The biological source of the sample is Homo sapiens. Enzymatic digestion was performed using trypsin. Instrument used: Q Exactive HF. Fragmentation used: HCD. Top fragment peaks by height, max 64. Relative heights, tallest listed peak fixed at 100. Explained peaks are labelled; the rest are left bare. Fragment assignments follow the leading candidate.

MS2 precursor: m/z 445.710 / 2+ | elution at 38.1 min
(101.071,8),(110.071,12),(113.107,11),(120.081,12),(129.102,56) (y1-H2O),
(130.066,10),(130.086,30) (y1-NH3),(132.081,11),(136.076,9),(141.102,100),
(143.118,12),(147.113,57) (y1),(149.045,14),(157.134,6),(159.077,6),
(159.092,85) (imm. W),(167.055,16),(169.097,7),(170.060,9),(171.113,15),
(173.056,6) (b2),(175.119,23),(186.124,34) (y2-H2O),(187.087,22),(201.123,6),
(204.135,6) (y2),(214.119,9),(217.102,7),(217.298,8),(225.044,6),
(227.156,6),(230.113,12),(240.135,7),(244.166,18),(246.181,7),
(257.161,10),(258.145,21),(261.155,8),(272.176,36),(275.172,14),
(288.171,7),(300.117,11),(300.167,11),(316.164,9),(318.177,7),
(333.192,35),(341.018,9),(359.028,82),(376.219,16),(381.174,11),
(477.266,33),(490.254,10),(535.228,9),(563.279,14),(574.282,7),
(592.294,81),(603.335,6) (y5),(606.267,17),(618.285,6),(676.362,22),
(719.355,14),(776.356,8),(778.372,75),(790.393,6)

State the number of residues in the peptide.
Residue count: 8.

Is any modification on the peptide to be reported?
Negative.

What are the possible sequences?
DGDRGWGK 0.98

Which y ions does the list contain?
y1, y2 and y5.

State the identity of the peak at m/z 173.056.
Peak at m/z 173.056, assigned b2: the first 2 residues (DG), charge 1+.

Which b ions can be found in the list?
b2.